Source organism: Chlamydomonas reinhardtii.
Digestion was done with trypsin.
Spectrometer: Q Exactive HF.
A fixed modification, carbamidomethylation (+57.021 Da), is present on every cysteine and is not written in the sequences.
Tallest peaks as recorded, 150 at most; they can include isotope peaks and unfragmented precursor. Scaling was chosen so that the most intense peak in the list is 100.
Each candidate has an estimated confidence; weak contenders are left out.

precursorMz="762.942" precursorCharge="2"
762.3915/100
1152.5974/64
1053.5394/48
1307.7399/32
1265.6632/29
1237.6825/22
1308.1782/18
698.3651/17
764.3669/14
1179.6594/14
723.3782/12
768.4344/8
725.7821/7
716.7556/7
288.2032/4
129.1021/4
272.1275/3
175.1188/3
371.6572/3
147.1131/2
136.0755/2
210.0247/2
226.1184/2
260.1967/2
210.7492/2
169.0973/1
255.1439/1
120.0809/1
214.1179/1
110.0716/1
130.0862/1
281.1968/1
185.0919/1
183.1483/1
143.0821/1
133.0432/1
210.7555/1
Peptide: [Formyl]-TAALQRPASEVILK
P(correct): 40%
Runners-up: anything else - 60%
Observed mass: 1523.869 Da
Marked peaks:
147.1131  y1
260.1967  y2
272.1275  b3
1053.5394  b10
1152.5974  b11
1265.6632  b12
129.1021  y1-H2O
130.0862  y1-NH3
1237.6825  a12
143.0821  internal AA
169.0973  internal PA